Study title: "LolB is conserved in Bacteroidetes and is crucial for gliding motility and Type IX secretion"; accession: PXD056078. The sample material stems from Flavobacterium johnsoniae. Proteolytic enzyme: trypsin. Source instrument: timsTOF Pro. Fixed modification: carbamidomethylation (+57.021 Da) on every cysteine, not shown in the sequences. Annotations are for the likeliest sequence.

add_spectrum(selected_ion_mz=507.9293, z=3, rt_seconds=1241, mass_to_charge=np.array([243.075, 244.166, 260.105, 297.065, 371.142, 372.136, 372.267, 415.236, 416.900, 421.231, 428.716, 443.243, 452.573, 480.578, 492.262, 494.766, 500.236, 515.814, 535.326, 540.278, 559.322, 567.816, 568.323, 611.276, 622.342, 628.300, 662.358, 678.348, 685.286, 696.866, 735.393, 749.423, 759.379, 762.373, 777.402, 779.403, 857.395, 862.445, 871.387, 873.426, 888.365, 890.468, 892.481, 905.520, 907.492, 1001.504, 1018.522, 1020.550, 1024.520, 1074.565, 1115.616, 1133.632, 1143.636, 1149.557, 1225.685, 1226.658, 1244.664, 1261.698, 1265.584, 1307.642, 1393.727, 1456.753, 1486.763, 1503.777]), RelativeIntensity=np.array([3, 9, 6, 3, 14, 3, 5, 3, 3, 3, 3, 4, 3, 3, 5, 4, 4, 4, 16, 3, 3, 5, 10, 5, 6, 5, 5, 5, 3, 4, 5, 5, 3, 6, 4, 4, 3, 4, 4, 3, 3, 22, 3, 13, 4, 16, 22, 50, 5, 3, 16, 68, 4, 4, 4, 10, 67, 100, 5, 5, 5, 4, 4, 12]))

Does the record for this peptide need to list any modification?
No, none.

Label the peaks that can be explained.
y2 +PK 244.17, y3 +K 372.27, y4 +Y 535.33, y6 +DV 749.42, y7 +R 905.52, y8 +D 1020.55, y9 +L 1133.63, y10 +Q 1261.70, y11^2 +M 696.87, y9-H2O 1115.62, y10-NH3 1244.66, y10-H2O^2 622.34, b3-H2O 371.14, int MQ 260.11

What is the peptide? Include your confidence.
EMQLDRDVYKPK 0.99